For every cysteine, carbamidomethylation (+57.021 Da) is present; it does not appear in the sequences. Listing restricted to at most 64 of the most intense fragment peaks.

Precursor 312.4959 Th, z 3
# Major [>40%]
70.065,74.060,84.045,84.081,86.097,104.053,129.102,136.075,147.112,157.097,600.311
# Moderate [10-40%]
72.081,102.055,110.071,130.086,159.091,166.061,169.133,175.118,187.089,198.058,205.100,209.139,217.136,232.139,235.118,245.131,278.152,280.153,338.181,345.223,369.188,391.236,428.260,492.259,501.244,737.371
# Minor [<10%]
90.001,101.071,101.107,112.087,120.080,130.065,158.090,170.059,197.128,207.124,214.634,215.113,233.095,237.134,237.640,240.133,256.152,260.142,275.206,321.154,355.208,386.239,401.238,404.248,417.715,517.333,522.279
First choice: TPHVYYR
Conf.: high
PTMs: none
Chemical formula: C44H62N12O11
Theoretical neutral mass: 934.4661 Da
Explained intensity: 32%
From protein: ubiquitinyl hydrolase 1 (MEDL_16829, A0A8S3R4V8)
Location: 597-603
Organism: Mytilus edulis
Measured neutral mass: 934.466 Da
Residues the ladder does not order: none
Fragment assignments:
* 175.12 = y1
* 338.18 = y2
* 501.24 = y3
* 600.31 = y4
* 737.37 = y5
* 369.19 = y5(2+)
* 417.72 = y6(2+)
* 158.09 = y1-NH3
* 321.15 = y2-NH3
* 74.06 = a1
* 70.07 = imm. P
* 72.08 = imm. V
* 110.07 = imm. H
* 112.09 = imm. R-NH3
* 136.08 = imm. Y

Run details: The material is from Mytilus edulis. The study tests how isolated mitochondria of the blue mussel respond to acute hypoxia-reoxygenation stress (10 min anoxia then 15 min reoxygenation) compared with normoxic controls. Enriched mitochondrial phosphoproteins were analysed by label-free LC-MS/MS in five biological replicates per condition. Recorded for this sample: material: digestive gland mitochondria; extract: phosphoprotein enrichment; treatment: hypoxia-reoxygenation (10 min anoxia, 15 min reoxygenation). The sample was digested using trypsin. Spectra were acquired on Q Exactive.